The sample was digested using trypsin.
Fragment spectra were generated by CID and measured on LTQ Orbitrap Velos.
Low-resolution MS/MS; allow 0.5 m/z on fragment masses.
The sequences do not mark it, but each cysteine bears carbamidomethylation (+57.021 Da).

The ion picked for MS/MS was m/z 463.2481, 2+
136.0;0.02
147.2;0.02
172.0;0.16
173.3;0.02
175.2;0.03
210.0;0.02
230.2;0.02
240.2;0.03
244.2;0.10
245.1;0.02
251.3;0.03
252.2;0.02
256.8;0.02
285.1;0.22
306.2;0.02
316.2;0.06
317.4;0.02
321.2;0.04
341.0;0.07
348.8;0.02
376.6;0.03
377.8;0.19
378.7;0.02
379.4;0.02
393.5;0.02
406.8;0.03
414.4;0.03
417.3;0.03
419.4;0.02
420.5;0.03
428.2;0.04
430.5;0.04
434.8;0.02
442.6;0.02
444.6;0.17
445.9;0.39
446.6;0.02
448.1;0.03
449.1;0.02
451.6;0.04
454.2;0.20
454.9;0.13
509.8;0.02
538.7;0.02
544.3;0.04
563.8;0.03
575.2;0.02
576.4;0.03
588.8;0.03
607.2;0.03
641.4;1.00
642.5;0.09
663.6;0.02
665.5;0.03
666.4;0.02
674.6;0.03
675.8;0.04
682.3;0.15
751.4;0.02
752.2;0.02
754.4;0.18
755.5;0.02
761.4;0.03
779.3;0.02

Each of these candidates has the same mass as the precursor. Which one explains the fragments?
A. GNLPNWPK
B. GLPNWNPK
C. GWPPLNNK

Answer A: GNLPNWPK.

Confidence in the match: 0.99
Assignments:
641.4,y5
285.1,b3
454.2,prec-H2O++
377.8,y6++
754.4,y6
172.0,b2
682.3,b6
244.2,y2
642.5,y5 M+1
544.3,y4
321.2,y5++
761.4,b7-H2O
751.4,a7
755.5,y6 M+1
147.2,y1